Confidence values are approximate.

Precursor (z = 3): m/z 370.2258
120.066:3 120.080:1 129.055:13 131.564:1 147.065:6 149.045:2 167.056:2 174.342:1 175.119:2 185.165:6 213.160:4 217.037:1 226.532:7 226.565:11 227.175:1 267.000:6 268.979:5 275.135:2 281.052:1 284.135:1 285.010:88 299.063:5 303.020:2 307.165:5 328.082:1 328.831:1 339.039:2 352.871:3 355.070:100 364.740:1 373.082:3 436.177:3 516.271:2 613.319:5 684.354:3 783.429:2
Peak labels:
175.119  y(1) +R
516.271  y(4) +GHF
613.319  y(5) +P
307.165  y(5)++
684.354  y(6) +A
783.429  y(7) +V
213.160  b(2) +VL
185.165  a(2)
120.080  imm. F
Peptide: VLLVAPGHFR
Reliability: 90%
Alternative assignments: nothing close
Modifications: none
Molecular formula: C53H85N15O11
Theoretical neutral mass: 1107.6553 Da
Intensity explained: 10%
Backbone bonds with an ion: 6 of 9
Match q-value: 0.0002
Source protein: NAD-binding protein (FOMPIDRAFT_1037691, S8DZ81)
Position in protein: 186-195
Observed mass: 1107.656 Da
Order not fixed by the main ion series: V1-L2, G7-F9

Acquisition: Biological source: Fomitopsis pinicola. The protease here was trypsin. Spectrometer: Orbitrap Exploris 480.